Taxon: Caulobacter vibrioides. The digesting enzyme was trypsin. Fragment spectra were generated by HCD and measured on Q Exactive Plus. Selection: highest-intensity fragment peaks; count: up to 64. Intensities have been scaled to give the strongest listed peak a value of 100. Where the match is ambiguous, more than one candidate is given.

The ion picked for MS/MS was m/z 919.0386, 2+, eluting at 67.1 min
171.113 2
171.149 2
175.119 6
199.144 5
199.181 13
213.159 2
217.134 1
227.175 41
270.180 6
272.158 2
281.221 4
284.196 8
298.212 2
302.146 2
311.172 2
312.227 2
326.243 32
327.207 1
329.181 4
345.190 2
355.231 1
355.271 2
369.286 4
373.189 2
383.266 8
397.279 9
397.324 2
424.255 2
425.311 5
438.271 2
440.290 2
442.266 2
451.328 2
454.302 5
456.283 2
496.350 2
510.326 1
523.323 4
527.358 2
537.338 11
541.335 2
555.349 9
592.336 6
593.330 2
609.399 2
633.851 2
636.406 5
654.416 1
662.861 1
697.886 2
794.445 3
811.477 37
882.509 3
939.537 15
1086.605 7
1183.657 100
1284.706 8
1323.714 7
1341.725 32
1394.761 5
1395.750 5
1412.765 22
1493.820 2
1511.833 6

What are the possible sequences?
LLVVAGTPFGAPGAANLLR
Probability: 0.99

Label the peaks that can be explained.
175.119 = y(1), 811.477 = y(8), 882.509 = y(9), 939.537 = y(10), 1086.605 = y(11), 1183.657 = y(12), 592.336 = y(12)++, 1284.706 = y(13), 1341.725 = y(14), 1412.765 = y(15), 1511.833 = y(16), 227.175 = b(2), 326.243 = b(3), 425.311 = b(4), 496.350 = b(5), 654.416 = b(7), 794.445 = y(8)-NH3, 633.851 = y(13)-H2O++, 1323.714 = y(14)-H2O, 1394.761 = y(15)-H2O, 697.886 = y(15)-H2O++, 1493.820 = y(16)-H2O, 636.406 = b(7)-H2O, 199.181 = a(2), 171.113 = internal VA, 171.149 = internal VV-CO, 199.144 = internal VV, 213.159 = internal LV, 270.180 = internal VVA, 312.227 = internal LVV, 329.181 = internal VAGT, 373.189 = internal PFGA, 383.266 = internal LVVA